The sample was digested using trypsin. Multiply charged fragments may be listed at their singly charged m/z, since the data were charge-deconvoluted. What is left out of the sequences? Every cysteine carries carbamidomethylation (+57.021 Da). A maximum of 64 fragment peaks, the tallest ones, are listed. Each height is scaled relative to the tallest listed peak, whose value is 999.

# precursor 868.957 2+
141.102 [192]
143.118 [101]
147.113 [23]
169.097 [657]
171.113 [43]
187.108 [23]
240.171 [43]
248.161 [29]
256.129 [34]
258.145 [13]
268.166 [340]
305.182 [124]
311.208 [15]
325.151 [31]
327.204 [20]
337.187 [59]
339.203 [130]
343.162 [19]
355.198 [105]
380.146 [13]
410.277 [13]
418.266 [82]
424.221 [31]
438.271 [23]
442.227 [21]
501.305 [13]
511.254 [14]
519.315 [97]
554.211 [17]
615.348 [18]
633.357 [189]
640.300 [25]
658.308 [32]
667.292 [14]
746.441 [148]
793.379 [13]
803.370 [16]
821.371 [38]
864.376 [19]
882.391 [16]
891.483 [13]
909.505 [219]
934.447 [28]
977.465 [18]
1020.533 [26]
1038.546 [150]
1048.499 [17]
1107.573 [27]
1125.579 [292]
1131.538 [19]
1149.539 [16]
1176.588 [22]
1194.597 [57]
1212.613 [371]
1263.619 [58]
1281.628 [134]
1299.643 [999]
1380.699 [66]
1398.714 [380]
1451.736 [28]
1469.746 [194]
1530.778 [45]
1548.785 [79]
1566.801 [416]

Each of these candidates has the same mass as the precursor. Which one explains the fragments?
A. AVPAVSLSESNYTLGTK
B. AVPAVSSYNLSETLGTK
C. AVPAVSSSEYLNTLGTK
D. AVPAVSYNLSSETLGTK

AVPAVSSSEYLNTLGTK, choice C.

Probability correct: 0.99
Peak labels: y1 at 147.113 | y2 at 248.161 | y3 at 305.182 | y4 at 418.266 | y5 at 519.315 | y6 at 633.357 | y7 at 746.441 | y8 at 909.505 | y9 at 1038.546 | y10 at 1125.579 | y11 at 1212.613 | y12 at 1299.643 | y13 at 1398.714 | y14 at 1469.746 | y15 at 1566.801 | b2 at 171.113 | b3 at 268.166 | b4 at 339.203 | b5 at 438.271 | y5-H2O at 501.305 | y6-H2O at 615.348 | y9-H2O at 1020.533 | y10-H2O at 1107.573 | y11-H2O at 1194.597 | y12-H2O at 1281.628 | y13-H2O at 1380.699 | y14-H2O at 1451.736 | y15-H2O at 1548.785 | a2 at 143.118 | a3 at 240.171 | a4 at 311.208 | a5 at 410.277 | int(PA-CO) at 141.102 | int(PA) at 169.097 | int(VS) at 187.108 | int(AVS) at 258.145 | int(PAVS) at 355.198 | int(SEY) at 380.146 | int(PAVSS) at 442.227